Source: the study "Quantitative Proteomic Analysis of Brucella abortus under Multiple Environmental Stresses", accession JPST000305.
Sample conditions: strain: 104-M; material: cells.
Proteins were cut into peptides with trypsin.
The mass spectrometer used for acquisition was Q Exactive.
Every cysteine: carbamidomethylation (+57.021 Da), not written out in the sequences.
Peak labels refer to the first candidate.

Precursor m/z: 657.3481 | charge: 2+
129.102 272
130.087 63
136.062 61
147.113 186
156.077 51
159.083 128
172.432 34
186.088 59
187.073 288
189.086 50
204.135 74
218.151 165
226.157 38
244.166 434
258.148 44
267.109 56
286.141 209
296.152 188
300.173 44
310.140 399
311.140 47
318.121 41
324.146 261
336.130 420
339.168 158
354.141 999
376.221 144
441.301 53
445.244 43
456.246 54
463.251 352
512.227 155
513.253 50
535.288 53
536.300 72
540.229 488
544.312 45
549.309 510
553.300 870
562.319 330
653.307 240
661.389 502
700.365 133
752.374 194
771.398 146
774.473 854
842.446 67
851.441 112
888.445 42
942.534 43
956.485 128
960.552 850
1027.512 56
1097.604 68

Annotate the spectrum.
129.102 -> y1-H2O; 130.087 -> y1-NH3; 147.113 -> y1; 189.086 -> a2; 218.151 -> y2; 267.109 -> internal EH; 296.152 -> internal HW-CO; 300.173 -> internal WI; 324.146 -> internal HW; 336.130 -> b3-H2O; 354.141 -> b3; 376.221 -> y4; 445.244 -> y5-H2O; 463.251 -> y5; 536.300 -> internal HWIV; 544.312 -> y6-H2O; 549.309 -> y10++; 562.319 -> y6; 653.307 -> b5; 661.389 -> y7; 752.374 -> b6; 774.473 -> y8; 851.441 -> b7; 942.534 -> y9-H2O; 960.552 -> y9; 1097.604 -> y10

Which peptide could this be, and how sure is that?
SEHWIVVSGTAK (99%)
Likely co-fragmented peptide: GEVANAAFPPDPK (2+), giving 187.073 -> b2; 244.166 -> y2; 286.141 -> b3; 456.246 -> y4; 553.300 -> y5; 700.365 -> y6; 842.446 -> y8; 956.485 -> y9